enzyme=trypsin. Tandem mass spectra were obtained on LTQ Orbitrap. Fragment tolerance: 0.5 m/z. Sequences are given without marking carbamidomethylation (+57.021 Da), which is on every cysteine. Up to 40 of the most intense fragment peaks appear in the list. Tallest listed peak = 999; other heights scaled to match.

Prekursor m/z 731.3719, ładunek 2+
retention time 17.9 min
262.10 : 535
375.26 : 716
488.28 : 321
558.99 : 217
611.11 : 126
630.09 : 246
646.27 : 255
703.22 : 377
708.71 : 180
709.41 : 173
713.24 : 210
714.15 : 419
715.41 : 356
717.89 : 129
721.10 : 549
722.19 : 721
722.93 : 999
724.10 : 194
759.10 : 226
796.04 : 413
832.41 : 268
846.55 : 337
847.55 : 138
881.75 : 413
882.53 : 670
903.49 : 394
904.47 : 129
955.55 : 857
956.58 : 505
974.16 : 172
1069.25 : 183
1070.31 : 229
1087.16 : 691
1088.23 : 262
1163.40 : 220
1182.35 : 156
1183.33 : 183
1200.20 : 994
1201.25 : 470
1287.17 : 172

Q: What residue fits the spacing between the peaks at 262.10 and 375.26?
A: Gap: 113.16 | Match: leucine or isoleucine (L/I) | Residue mass: 113.08

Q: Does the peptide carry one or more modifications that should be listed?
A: No.

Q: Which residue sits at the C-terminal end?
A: Arginine, symbol R.

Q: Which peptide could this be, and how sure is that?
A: GLQMEAENTLISR - very high

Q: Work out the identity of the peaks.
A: 262.10: y2, 375.26: y3, 488.28: y4, 703.22: y6, 832.41: y7, 903.49: y8, 1163.40: y10, 646.27: y11^2, 558.99: b5, 630.09: b6, 759.10: b7, 974.16: b9, 1087.16: b10, 1069.25: b10-H2O, 1070.31: b10-NH3, 1182.35: b11-H2O, 1183.33: b11-NH3, 722.19: precursor-H2O^2, 904.47: y8 M+1, 1088.23: b10 M+1

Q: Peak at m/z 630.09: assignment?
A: The identity of the m/z 630.09 peak is b6: the first 6 residues (GLQMEA), charge 1+.

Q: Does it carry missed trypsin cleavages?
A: No site was missed.